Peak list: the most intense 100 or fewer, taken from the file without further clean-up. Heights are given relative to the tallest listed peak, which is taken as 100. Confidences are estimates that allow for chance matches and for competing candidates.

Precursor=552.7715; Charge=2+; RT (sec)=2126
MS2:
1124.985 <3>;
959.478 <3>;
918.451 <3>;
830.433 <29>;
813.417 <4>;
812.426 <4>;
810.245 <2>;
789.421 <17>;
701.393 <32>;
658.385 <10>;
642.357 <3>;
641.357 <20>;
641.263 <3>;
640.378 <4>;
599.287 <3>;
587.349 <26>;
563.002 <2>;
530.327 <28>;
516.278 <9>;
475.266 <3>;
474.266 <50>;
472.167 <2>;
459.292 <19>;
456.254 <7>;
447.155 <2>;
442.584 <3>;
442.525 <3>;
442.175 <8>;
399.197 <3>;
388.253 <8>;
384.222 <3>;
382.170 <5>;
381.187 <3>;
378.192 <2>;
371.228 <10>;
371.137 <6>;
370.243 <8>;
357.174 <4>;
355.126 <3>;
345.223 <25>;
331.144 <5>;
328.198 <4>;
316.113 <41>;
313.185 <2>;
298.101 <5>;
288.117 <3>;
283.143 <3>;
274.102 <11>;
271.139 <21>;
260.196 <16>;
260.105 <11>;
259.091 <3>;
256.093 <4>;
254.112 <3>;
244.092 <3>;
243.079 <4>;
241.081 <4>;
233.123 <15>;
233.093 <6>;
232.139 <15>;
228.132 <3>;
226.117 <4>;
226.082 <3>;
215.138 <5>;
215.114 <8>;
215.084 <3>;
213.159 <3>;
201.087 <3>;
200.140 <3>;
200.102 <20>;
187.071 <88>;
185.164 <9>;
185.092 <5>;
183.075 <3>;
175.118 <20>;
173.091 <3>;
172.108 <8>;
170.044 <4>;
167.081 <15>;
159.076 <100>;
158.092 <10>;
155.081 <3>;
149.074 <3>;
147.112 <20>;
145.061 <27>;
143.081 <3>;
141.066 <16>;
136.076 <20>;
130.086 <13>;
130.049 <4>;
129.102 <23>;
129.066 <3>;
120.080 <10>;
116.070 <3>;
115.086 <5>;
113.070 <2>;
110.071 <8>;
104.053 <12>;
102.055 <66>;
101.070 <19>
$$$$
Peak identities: 147.112 [y(1)+], 260.196 [y(2)+], 388.253 [y(3)+], 459.292 [y(4)+], 530.327 [y(5)+], 658.385 [y(6)+], 789.421 [y(7)+], 187.071 [b(2)+], 316.113 [b(3)+], 447.155 [b(4)+], 129.102 [y(1)-H2O+], 130.086 [y(1)-NH3+], 370.243 [y(3)-H2O+], 371.228 [y(3)-NH3+], 641.357 [y(6)-NH3+], 298.101 [b(3)-H2O+], 159.076 [a(2)+], 288.117 [a(3)+], 271.139 [internal-QAA], 313.185 [internal-AQL], 331.144 [internal-MQA], 384.222 [internal-AAQL], 399.197 [internal-QAAQ], 101.070 [immonium Q], 102.055 [immonium E], 104.053 [immonium M], 642.357 [y(6)-NH3+ M+1]
Likeliest peptide: DAEMQAAQLK, 99%
Modifications: none
Elemental formula: C45H77N13O17S
Precursor error: +0.3 ppm
Share of listed intensity explained: 50%
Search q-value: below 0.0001
From protein: ParB-like partition protein (HMPREF9195_00251, A0AA87NSZ4)
Protein positions: 253-262
Observed mass: 1103.528 Da
Probable second peptide in the scan: SGEENIELGR (2+), giving 145.061 [b(2)+], 175.118 [y(1)+], 232.139 [y(2)+], 274.102 [b(3)+], 345.223 [y(3)+], 474.266 [y(4)+], 587.349 [y(5)+], 701.393 [y(6)+], 830.433 [y(7)+], 959.478 [y(8)+]

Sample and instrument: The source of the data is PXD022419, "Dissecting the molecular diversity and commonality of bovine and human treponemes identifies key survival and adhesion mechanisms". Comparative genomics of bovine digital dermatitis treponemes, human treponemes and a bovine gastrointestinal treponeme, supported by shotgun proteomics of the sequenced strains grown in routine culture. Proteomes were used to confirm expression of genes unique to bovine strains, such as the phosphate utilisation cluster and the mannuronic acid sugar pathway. Sample details: material: cell pellet. Digestion of the proteins employed trypsin. Acquired on Q Exactive.